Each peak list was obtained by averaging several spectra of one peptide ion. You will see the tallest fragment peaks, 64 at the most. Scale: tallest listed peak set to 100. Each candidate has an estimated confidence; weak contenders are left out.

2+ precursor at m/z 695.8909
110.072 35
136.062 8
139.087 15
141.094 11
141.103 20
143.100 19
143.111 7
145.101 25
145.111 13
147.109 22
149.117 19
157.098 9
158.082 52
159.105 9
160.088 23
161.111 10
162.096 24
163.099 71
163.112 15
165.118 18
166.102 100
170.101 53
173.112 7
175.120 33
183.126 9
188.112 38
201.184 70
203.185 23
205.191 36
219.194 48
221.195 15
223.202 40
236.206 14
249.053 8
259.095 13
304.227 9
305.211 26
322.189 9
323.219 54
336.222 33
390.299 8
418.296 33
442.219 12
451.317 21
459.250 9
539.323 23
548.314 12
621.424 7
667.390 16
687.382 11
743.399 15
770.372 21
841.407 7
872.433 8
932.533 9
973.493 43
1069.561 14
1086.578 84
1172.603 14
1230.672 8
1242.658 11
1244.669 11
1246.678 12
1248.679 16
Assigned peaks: 175.12 = y1 +R | 322.19 = y2 +F | 459.25 = y3 +H | 743.40 = y6 +QGV | 872.43 = y7 +E | 973.49 = y8 +T | 418.30 = b1 +(itraq8)-I | 932.53 = b6 | 442.22 = y3-NH3 | 390.30 = a1 | 687.38 = precursor-NH3++ | 110.07 = Imm-H | 305.21 = intact tag
Rank 1: (itraq8)-ITEQGVHFR
P(correct): 0.99
PTMs: an iTRAQ 8-plex tag on the N-terminus | Calculated mass: 1389.7672 Da | Intensity explained: 17% | Backbone bonds with an ion: 6 of 8 | Source protein: Queuine tRNA-ribosyltransferase (tgt, P0A847) | Order taken from the database: Q4-V6

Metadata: Origin (species): Escherichia coli. Note that fragmentation was by HCD.